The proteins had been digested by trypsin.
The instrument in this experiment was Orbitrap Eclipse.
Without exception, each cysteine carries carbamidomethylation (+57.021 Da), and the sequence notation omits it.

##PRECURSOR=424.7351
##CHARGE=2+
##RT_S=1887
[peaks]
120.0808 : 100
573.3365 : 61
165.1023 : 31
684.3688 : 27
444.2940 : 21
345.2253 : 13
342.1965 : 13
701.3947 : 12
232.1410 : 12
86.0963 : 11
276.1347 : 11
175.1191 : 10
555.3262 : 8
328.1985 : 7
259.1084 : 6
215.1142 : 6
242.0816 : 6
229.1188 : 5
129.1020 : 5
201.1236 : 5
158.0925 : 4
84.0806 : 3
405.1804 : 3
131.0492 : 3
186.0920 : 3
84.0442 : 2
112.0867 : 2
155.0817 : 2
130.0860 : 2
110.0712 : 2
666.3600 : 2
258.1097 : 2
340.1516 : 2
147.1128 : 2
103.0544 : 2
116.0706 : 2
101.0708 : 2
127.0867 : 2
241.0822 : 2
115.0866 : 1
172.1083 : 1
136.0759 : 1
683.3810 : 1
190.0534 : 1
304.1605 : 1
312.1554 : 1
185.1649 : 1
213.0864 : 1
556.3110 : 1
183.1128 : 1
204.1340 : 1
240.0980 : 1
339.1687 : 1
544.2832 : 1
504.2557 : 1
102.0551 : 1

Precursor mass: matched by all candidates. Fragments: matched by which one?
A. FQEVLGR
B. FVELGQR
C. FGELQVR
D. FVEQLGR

The answer is FQEVLGR, option A. b and y ions with a match: 8 for A, 2 for B, 2 for C and 4 for D.

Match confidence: very high, 99%
Annotation: F immonium 120.08 | y5 573.34 | y6-NH3 684.37 | y4 444.29 | y3 345.23 | y6-H2O(2+) 342.20 | y6 701.39 | y2 232.14 | L/I immonium 86.10 | b2 276.13 | y1 175.12 | y5-H2O 555.33 | y3-NH3 328.20 | b2-NH3 259.11 | y2-NH3 215.11 | internal-EV 229.12 | internal-EV-CO 201.12 | y1-NH3 158.09 | b3 405.18 | E-H2O immonium 84.04 | R-NH3 immonium 112.09 | internal-QE 258.11 | Q immonium 101.07 | y6-H2O 683.38 | y5-NH3 556.31 | internal-QE-H2O 240.10 | E immonium 102.06